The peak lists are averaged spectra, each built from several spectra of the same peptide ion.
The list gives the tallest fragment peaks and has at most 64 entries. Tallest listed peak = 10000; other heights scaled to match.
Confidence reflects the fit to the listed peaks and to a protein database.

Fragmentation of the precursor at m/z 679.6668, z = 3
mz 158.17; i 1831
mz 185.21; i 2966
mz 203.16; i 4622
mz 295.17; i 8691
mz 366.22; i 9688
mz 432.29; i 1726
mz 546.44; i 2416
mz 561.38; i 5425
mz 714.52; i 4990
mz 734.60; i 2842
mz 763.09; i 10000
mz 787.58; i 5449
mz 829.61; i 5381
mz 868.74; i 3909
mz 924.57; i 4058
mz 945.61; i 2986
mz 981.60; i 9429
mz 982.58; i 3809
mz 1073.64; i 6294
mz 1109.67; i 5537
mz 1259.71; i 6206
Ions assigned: 561.38 (y5) | 787.58 (y7) | 924.57 (y8) | 981.60 (y9) | 1109.67 (y10) | 734.60 (y14++) | 763.09 (y15++) | 945.61 (y18++) | 295.17 (b2) | 366.22 (b3) | 714.52 (b7) | 158.17 (y1-NH3) | 546.44 (y10-H2O++) | 982.58 (y9 isotope)
Ranked matches:
1. M[Oxidation]FAFGSGTLQGHLLAGEER	very high
Molecular formula: C89H137N25O28S; Theoretical neutral mass: 2035.9786 Da; Cleavages seen: 11 of 18

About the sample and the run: The biological source of the sample is Zea mays. The experiment used HCD for fragmentation. Fragment m/z values are accurate only to about 0.5.